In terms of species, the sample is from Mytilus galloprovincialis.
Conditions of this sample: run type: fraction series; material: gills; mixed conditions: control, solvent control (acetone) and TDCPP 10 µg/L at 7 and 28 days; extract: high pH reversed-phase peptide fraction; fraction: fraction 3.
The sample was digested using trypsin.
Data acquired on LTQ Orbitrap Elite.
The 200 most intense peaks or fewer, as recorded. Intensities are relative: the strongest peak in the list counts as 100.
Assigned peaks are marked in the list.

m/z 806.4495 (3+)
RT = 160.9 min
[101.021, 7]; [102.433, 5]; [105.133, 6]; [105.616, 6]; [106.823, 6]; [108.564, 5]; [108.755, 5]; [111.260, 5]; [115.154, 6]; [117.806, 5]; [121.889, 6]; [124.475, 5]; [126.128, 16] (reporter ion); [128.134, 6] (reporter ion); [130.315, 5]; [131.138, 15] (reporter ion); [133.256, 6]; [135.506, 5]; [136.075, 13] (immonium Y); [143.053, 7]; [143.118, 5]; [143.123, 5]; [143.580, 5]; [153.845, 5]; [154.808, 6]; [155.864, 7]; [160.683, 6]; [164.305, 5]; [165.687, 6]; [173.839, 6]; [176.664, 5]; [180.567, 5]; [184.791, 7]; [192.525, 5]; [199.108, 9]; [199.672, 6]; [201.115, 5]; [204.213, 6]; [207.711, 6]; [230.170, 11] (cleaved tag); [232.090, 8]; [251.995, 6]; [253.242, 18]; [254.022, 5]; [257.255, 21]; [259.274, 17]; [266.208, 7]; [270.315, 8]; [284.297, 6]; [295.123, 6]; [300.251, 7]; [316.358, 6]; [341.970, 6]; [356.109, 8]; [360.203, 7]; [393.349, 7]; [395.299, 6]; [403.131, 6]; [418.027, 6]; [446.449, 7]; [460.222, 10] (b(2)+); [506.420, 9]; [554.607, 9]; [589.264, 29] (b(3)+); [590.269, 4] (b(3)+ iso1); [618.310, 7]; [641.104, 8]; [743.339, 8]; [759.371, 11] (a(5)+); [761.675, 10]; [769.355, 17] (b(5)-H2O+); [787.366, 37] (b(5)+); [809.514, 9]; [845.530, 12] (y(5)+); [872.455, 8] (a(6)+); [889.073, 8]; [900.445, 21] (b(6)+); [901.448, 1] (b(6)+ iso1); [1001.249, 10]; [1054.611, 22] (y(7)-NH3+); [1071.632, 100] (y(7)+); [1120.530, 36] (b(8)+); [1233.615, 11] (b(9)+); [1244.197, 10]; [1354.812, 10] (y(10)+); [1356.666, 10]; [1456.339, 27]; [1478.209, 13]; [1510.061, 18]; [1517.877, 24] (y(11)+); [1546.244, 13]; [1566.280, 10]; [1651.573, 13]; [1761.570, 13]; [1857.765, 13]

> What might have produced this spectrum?
[+229.1629]-DDEPTIYGLIPEAEIK[+229.1629]R, 99%

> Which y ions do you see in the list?
y5, y7, y10 and y11.

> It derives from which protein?
Enkurin (Enkurin, N0E3X2), residues 5 to 21.

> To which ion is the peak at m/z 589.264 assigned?
m/z 589.264 = b(3)+; the first 3 residues (DDE), charge 1+.

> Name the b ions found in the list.
b2, b3, b5, b6, b8 and b9.